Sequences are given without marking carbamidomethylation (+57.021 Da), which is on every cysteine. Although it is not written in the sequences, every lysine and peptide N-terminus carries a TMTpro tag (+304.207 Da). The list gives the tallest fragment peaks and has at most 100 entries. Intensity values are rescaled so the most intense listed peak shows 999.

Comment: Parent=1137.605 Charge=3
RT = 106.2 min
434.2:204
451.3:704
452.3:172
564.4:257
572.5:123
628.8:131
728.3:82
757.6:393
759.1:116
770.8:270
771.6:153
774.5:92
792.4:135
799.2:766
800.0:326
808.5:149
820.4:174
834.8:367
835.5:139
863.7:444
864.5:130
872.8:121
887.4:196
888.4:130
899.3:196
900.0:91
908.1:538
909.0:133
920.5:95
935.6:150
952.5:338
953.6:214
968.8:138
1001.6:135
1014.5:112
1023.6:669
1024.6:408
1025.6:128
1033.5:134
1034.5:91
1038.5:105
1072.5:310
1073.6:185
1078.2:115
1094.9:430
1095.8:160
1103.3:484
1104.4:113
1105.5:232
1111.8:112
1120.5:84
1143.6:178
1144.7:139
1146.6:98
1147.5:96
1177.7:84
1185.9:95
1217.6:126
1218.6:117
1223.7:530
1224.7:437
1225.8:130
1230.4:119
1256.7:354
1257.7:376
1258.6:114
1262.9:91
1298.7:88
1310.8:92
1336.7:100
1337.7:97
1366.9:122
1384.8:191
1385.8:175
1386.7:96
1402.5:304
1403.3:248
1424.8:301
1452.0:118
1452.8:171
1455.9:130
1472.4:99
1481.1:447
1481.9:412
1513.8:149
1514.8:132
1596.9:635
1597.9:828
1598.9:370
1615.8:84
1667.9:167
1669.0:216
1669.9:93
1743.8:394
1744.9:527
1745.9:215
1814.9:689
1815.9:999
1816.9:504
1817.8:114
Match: EPENINAALQETEAPYISIACDLIK (near certain)
Modified residues: only the fixed ones
Elemental formula: C138[13C]14H246N32[15N]4O49S
Theoretical neutral mass: 3409.7936 Da
Share of listed intensity explained: 54%
Backbone bonds with an ion: 17 of 24
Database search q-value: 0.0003
Source protein: Reticulon-4 (RTN4, Q9NQC3)
Residues: 679-703
Measured neutral mass: 3409.793 Da
Order taken from the database: P2-I5, T12-E13, P15-Y16, S18-I19, D22-L23
Identified fragments: 434.2 = b1, 451.3 = y1, 452.3 = y1 M+1, 564.4 = y2, 774.5 = b4 or y4-H2O, 792.4 = y4, 799.2 = y11^2 or b12-H2O^2, 834.8 = y12^2, 863.7 = b13-H2O^2, 872.8 = b13^2, 887.4 = b5, 888.4 = b5 M+1, 908.1 = b14^2, 952.5 = y5, 953.6 = y5 M+1, 1001.6 = b6, 1014.5 = y15^2, 1023.6 = y6, 1024.6 = y6 M+1, 1038.5 = b16^2, 1072.5 = b7, 1073.6 = b7 M+1, 1078.2 = y16^2, 1094.9 = b17^2, 1143.6 = b8, 1144.7 = b8 M+1, 1223.7 = y8, 1224.7 = y8 M+1, 1230.4 = b20^2, 1256.7 = b9, 1262.9 = y20^2, 1336.7 = y9, 1337.7 = y9 M+1, 1384.8 = b10, 1385.8 = b10 M+1, 1481.1 = b24^2, 1513.8 = b11, 1514.8 = b11 M+1, 1596.9 = y11, 1667.9 = y12, 1669.0 = y12 M+1, 1743.8 = b13, 1744.9 = b13 M+1, 1814.9 = b14

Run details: Sample: Homo sapiens. Protease used: trypsin. Fragment spectra were generated by CID and measured on Orbitrap Eclipse. Low-resolution MS/MS; allow 0.5 m/z on fragment masses.